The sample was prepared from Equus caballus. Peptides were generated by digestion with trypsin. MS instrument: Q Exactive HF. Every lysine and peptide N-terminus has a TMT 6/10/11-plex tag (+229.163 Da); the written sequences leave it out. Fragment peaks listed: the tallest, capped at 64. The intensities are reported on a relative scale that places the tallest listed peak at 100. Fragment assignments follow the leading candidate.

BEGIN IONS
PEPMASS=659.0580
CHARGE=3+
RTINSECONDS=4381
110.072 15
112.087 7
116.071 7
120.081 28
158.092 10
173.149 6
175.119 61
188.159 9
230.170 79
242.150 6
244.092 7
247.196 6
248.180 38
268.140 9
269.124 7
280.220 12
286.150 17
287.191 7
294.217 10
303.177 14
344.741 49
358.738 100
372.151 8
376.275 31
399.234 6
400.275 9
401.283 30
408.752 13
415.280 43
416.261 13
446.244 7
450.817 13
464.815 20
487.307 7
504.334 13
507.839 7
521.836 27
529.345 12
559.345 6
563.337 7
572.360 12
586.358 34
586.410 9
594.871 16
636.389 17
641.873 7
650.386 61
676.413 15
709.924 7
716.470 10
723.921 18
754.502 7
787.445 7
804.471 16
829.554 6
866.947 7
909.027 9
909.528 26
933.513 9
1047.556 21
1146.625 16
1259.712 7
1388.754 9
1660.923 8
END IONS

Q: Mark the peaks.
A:
112.087	imm. R-NH3
120.081	imm. F
158.092	y1-NH3
175.119	y1
230.170	intact tag
242.150	internal-LQ
244.092	internal-NE
286.150	y2-NH3
294.217	b1(2+)
303.177	y2
358.738	b2(2+)
372.151	internal-NEQ
399.234	y3-NH3
415.280	b3(2+)
416.261	y3
464.815	b4(2+)
521.836	b5(2+)
529.345	y4
586.358	b6(2+)
641.873	b7-NH3(2+)
650.386	b7(2+)
676.413	y5
716.470	b2
723.921	b8(2+)
787.445	y6-NH3
804.471	y6
829.554	b3
933.513	y7
1047.556	y8
1146.625	y9
1259.712	y10
1388.754	y11

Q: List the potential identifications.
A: KEIVNEQFLLQR (secure)

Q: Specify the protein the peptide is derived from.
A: Very long-chain specific acyl-CoA dehydrogenase, mitochondrial (ACADVL, A0A3Q2H2J1), residues 644 to 655.

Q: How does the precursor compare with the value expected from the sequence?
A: Calculated m/z: 659.0629; error: -7.4 ppm.

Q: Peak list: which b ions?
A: b1, b2, b3, b4, b5, b6, b7 and b8.

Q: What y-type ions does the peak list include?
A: y1, y2, y3, y4, y5, y6, y7, y8, y9, y10 and y11.